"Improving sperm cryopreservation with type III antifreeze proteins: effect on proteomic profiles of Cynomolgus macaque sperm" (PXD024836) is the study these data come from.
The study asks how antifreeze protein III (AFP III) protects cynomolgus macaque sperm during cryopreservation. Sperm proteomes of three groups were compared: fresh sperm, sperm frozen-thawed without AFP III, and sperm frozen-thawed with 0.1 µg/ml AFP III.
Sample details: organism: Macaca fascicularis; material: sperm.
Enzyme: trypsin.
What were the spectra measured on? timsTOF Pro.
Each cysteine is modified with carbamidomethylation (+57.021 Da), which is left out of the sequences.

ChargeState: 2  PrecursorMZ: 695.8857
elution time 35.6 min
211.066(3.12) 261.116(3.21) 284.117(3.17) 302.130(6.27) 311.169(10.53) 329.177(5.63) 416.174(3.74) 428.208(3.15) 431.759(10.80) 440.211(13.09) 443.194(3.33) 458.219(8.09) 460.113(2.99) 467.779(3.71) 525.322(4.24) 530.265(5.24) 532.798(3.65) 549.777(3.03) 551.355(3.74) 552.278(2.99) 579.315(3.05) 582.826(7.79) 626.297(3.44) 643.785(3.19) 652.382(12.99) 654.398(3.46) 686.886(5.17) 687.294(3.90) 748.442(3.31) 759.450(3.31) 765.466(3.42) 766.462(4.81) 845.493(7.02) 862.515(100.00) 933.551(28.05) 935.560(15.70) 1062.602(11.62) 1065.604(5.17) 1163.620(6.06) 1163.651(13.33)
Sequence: NITEAPLGAVLHR (prob. 0.99)
Mods: none; Calculated mass: 1389.7728 Da; Bonds covered: 6 of 12; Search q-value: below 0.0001; Measured neutral mass: 1389.757 Da; Order taken from the database: N1-I2, G8-R13
Matched peaks: 862.515 [y8]; 933.551 [y9]; 1163.651 [y11]; 440.211 [b4-H2O]; 652.382 [y6]; 1062.602 [y10]; 431.759 [y8++]; 311.169 [b3-H2O]; 458.219 [b4]; 845.493 [y8-NH3]; 302.130 [TEA internal]; 329.177 [b3]; 686.886 [precursor-H2O++]; 626.297 [b6]; 765.466 [y7]; 748.442 [y7-NH3]